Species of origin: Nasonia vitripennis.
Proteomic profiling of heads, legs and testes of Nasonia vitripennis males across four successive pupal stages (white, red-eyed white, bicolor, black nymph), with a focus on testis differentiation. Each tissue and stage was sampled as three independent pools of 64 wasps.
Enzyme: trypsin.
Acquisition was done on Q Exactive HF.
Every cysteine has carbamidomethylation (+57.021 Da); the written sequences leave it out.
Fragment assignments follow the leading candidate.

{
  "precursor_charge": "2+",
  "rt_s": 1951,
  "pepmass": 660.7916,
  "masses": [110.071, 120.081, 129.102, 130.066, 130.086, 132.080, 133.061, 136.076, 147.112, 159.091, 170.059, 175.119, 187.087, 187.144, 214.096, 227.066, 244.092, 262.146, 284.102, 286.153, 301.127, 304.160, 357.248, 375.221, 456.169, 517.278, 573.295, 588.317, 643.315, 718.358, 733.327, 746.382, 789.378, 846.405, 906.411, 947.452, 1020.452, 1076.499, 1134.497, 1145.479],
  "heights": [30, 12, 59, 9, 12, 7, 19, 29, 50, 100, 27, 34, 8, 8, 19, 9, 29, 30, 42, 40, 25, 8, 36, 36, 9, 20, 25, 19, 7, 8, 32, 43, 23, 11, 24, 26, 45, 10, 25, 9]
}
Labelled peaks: y1 +K = 147.11, y3 +PL = 357.25, y4 +C = 517.28, y5 +A = 588.32, y7 +GT = 746.38, y8 +C = 906.41, y9 +N = 1020.45, y10 +N = 1134.50, b2 +WN = 301.13, y1-H2O = 129.10, y1-NH3 = 130.09, b2-NH3 = 284.10, imm(W) = 159.09
Leading candidate: WNNCGTACPLK
Confidence in the match: 90%
Alternative assignments: none in contention
Modified residues: only the fixed ones
Elemental formula: C55H85N17O17S2
Monoisotopic mass: 1319.5751 Da
Precursor error: -4.9 ppm
Share of listed intensity explained: 49%
Precursor neutral mass: 1319.569 Da
Probably co-isolated: DQETICPVDSR/2 at m/z 660.30, with y1 = 175.12, b2 = 244.09, y5 = 573.30, y6 = 733.33, y7 = 846.41, y8 = 947.45, y9 = 1076.50